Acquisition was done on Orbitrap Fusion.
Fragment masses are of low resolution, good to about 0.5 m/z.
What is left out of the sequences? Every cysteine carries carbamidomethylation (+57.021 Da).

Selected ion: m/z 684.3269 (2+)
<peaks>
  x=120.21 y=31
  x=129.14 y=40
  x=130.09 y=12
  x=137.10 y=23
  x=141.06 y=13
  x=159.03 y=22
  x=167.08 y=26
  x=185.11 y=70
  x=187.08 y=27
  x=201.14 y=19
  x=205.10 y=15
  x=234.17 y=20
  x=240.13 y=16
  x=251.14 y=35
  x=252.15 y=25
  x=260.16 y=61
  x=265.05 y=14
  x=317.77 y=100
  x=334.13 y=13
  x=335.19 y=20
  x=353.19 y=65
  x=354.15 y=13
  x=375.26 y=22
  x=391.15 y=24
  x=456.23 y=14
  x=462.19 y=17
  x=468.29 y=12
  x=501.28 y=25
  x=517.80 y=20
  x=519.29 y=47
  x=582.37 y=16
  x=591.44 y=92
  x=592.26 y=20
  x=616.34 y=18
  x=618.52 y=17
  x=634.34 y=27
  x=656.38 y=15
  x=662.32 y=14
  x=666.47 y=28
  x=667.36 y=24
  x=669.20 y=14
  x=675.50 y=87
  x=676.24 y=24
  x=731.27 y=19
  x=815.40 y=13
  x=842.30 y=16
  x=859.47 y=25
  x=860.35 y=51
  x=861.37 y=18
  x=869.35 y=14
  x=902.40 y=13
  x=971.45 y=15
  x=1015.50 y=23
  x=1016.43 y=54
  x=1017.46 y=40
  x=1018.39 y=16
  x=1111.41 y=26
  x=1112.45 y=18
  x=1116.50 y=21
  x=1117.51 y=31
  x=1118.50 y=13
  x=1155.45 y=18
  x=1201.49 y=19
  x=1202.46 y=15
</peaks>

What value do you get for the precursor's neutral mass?
In daltons, 1366.639, from (m/z − 1.00728) × 2.

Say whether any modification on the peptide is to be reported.
Yes. Reportable: a heavy SILAC label on R9 and a heavy SILAC label on R12.

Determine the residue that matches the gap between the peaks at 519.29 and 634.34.
The gap equals 115.05 and corresponds to aspartate (D), which has a residue mass of 115.03.

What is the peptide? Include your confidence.
GEFGVEDDR[Label:13C(6)15N(4)]PAR[Label:13C(6)15N(4)] (99%)

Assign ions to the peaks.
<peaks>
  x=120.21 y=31 [imm(F)]
  x=129.14 y=40 [unassigned]
  x=130.09 y=12 [unassigned]
  x=137.10 y=23 [unassigned]
  x=141.06 y=13 [unassigned]
  x=159.03 y=22 [a2+]
  x=167.08 y=26 [y1-H2O+]
  x=185.11 y=70 [y1+]
  x=187.08 y=27 [b2+]
  x=201.14 y=19 [unassigned]
  x=205.10 y=15 [unassigned]
  x=234.17 y=20 [unassigned]
  x=240.13 y=16 [unassigned]
  x=251.14 y=35 [unassigned]
  x=252.15 y=25 [unassigned]
  x=260.16 y=61 [unassigned]
  x=265.05 y=14 [unassigned]
  x=317.77 y=100 [unassigned]
  x=334.13 y=13 [b3+]
  x=335.19 y=20 [y3-H2O+]
  x=353.19 y=65 [y3+]
  x=354.15 y=13 [y3+ isotope]
  x=375.26 y=22 [y6++]
  x=391.15 y=24 [b4+]
  x=456.23 y=14 [unassigned]
  x=462.19 y=17 [a5+]
  x=468.29 y=12 [unassigned]
  x=501.28 y=25 [y4-H2O+]
  x=517.80 y=20 [y9++]
  x=519.29 y=47 [y4+]
  x=582.37 y=16 [unassigned]
  x=591.44 y=92 [y10++]
  x=592.26 y=20 [unassigned]
  x=616.34 y=18 [y5-H2O+]
  x=618.52 y=17 [unassigned]
  x=634.34 y=27 [y5+]
  x=656.38 y=15 [unassigned]
  x=662.32 y=14 [unassigned]
  x=666.47 y=28 [unassigned]
  x=667.36 y=24 [unassigned]
  x=669.20 y=14 [unassigned]
  x=675.50 y=87 [p-H2O++]
  x=676.24 y=24 [unassigned]
  x=731.27 y=19 [unassigned]
  x=815.40 y=13 [unassigned]
  x=842.30 y=16 [unassigned]
  x=859.47 y=25 [unassigned]
  x=860.35 y=51 [unassigned]
  x=861.37 y=18 [unassigned]
  x=869.35 y=14 [unassigned]
  x=902.40 y=13 [unassigned]
  x=971.45 y=15 [unassigned]
  x=1015.50 y=23 [b9+]
  x=1016.43 y=54 [unassigned]
  x=1017.46 y=40 [unassigned]
  x=1018.39 y=16 [unassigned]
  x=1111.41 y=26 [unassigned]
  x=1112.45 y=18 [unassigned]
  x=1116.50 y=21 [unassigned]
  x=1117.51 y=31 [unassigned]
  x=1118.50 y=13 [unassigned]
  x=1155.45 y=18 [unassigned]
  x=1201.49 y=19 [unassigned]
  x=1202.46 y=15 [unassigned]
</peaks>

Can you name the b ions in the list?
b2, b3, b4 and b9.

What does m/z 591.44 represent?
m/z 591.44 is assigned as y10++, that is, the last 10 residues (FGVEDDRPAR), charge 2+.